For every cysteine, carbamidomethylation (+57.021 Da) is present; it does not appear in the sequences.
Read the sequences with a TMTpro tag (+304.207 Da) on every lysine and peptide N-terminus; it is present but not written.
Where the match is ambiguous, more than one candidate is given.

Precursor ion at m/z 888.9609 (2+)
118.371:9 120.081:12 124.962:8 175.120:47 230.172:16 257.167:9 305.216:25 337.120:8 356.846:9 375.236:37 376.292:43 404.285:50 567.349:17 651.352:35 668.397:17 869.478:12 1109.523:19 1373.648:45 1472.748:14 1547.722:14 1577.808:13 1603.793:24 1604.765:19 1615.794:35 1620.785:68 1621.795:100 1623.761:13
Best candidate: VYTSNQEFETVR
Conf.: 0.99
Chemical formula: C72[13C]7H122N18[15N]2O26 | Mass error: +3.3 ppm | Matched intensity: 50% | Backbone bonds with an ion: 7 of 11 | Organism: Mus musculus | Observed mass: 1775.907 Da | Stretches of unproven order: S4-N5, Q6-E7, F8-E9, T10-V11
Interpreted peaks:
118.371 9 unknown
120.081 12 imm F
124.962 8 unknown
175.120 47 y1
230.172 16 unknown
257.167 9 unknown
305.216 25 cleaved tag
337.120 8 unknown
356.846 9 unknown
375.236 37 y3
376.292 43 a1
404.285 50 b1
567.349 17 b2
651.352 35 y5
668.397 17 b3
869.478 12 b5
1109.523 19 y9
1373.648 45 y11
1472.748 14 unknown
1547.722 14 unknown
1577.808 13 unknown
1603.793 24 unknown
1604.765 19 unknown
1615.794 35 unknown
1620.785 68 unknown
1621.795 100 unknown
1623.761 13 unknown

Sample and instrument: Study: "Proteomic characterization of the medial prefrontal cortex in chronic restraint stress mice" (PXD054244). Source organism: Mus musculus. enzyme=trypsin. MS instrument: Orbitrap Fusion Lumos.